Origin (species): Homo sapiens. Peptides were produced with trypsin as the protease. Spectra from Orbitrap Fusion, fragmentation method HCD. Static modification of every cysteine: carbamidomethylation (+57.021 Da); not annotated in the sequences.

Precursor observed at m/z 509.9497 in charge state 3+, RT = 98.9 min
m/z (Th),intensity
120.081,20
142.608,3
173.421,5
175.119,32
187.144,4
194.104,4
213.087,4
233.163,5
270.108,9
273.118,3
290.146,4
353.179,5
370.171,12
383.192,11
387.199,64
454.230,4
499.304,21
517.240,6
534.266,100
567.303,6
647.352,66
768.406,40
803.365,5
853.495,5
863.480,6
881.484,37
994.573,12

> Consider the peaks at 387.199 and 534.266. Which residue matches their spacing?
The spacing of 147.067 matches phenylalanine (F), whose residue mass is 147.068.

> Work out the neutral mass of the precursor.
1526.827 Da, i.e. (m/z − 1.00728) × 3.

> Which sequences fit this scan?
KWLAPDGLIFPDR [99%]

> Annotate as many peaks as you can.
imm(F) at 120.08, y1 at 175.12, y3++ at 194.10, PD internal at 213.09, PDG internal at 270.11, y2-NH3 at 273.12, y2 at 290.15, y3-NH3 at 370.17, PDGL internal at 383.19, y3 at 387.20, b4 at 499.30, y4-NH3 at 517.24, y4 at 534.27, y5 at 647.35, b7 at 768.41, a8 at 853.50, b8-H2O at 863.48, b8 at 881.48, b9 at 994.57

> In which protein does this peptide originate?
Protein arginine N-methyltransferase 1 (PRMT1, Q99873), residues 183 to 195.

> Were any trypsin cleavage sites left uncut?
No cut occurred after K1, so the count is 1.